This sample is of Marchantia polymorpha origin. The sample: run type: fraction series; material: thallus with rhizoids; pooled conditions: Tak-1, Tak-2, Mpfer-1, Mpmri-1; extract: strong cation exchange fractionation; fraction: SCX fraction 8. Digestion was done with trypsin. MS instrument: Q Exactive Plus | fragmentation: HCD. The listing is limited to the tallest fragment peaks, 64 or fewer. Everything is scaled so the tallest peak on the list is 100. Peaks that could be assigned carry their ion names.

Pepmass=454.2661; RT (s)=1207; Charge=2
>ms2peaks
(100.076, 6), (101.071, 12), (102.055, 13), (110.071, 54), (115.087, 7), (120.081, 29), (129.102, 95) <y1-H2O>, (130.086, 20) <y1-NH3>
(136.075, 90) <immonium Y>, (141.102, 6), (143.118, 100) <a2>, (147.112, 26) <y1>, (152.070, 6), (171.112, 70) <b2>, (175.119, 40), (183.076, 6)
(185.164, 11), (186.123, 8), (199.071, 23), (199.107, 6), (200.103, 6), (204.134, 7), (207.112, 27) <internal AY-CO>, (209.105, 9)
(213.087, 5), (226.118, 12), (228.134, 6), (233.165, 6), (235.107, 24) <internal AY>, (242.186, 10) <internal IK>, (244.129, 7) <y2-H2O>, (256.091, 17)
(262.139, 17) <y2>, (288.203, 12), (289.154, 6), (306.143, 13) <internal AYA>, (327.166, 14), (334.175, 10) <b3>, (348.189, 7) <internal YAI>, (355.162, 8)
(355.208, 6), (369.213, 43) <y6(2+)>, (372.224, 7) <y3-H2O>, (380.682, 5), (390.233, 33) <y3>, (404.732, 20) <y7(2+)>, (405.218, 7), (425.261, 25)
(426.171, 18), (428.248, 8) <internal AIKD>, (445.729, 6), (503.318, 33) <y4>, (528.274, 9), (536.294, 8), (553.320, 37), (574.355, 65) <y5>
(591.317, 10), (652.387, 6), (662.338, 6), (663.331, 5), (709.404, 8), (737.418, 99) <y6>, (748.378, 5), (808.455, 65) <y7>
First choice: VAYAIKDK - 0.99
Formula: C42H70N10O12; Theoretical neutral mass: 906.5175 Da; Precursor mass error: +0.2 ppm; Bonds covered: 7 of 7; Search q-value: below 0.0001; Source protein: phosphopyruvate hydratase (AXG93_1783s1050, A0A176VF03); Protein positions: 517-524; Organism: Marchantia polymorpha; Order taken from the database: none